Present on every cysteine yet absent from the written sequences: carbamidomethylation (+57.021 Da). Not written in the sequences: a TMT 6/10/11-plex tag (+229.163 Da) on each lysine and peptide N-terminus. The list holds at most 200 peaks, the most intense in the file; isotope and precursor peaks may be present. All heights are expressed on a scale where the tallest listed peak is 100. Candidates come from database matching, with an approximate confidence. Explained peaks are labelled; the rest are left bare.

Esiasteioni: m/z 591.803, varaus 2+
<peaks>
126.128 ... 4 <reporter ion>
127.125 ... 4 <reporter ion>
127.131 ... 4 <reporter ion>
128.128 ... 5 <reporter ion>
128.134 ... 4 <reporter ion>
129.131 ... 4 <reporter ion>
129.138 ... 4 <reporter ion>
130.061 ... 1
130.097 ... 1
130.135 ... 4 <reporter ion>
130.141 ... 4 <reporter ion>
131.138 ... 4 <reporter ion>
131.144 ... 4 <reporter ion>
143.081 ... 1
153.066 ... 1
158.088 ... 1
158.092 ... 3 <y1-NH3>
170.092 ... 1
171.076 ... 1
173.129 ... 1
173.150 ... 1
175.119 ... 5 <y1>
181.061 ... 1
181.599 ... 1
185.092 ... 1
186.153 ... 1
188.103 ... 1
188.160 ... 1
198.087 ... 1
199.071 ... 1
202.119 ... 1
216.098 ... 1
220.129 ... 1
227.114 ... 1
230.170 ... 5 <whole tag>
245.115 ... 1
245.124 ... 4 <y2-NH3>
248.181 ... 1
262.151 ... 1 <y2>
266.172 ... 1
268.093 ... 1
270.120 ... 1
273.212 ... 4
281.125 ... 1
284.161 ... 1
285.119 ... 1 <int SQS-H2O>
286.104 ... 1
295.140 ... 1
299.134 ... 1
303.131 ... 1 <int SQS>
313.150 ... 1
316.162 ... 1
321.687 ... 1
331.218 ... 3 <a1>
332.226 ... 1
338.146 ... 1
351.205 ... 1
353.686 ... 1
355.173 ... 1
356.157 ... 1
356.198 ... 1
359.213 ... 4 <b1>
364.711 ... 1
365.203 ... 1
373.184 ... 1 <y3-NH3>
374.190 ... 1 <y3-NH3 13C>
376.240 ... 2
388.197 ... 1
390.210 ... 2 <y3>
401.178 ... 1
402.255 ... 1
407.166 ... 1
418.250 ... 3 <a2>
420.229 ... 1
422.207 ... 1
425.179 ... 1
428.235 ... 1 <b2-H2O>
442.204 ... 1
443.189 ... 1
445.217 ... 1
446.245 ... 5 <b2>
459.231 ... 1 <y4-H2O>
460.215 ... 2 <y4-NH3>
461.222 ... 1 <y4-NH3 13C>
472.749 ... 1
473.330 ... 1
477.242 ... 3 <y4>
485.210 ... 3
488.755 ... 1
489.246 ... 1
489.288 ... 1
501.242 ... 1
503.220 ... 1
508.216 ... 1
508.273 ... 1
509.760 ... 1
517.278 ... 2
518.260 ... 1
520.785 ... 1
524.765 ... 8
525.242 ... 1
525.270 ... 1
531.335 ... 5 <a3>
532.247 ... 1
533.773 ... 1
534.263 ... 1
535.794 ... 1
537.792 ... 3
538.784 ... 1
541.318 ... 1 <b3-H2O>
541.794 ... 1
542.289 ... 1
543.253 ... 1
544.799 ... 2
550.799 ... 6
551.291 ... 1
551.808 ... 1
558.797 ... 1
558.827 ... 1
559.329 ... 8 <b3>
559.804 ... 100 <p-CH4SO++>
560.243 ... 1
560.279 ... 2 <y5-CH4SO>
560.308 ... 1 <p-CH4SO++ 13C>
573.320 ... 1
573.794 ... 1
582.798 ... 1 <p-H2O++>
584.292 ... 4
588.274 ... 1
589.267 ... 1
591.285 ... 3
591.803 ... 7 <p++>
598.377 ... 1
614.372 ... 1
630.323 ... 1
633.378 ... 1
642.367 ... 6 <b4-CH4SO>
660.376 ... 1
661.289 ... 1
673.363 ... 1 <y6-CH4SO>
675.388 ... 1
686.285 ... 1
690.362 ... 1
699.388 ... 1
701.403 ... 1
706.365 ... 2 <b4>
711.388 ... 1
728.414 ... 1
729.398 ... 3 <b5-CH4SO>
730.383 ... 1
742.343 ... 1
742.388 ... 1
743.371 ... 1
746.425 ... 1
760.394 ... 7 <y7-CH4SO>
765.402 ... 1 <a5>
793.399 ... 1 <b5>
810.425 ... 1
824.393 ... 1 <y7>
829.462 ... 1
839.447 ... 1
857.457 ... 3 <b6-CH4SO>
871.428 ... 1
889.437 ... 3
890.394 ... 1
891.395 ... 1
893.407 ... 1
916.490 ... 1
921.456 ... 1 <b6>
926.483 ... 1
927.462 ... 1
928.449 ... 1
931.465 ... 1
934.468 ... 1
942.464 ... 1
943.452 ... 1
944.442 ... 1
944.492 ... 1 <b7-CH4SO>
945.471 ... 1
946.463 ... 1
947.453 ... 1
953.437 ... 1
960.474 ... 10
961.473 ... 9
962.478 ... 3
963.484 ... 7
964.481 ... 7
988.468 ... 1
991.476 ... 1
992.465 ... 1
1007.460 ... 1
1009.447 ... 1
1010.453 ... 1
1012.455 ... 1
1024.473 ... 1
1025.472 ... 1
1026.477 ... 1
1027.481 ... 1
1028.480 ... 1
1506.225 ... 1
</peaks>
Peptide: ESLM[Oxidation]SQSR
Confidence: confident
Elemental formula: C44[13C]4H84N13[15N]O18S | Intensity explained: 64% | Bond coverage: 7 of 7 | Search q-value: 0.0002 | Measured neutral mass: 1181.591 Da | Order taken from the database: none

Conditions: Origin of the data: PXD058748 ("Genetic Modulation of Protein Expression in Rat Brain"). The sample under study is from Rattus norvegicus. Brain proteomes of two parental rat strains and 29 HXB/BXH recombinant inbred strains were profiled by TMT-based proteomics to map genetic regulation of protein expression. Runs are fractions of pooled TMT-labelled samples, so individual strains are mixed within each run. Digestion: trypsin. Fragment spectra were generated by HCD and measured on Orbitrap Fusion.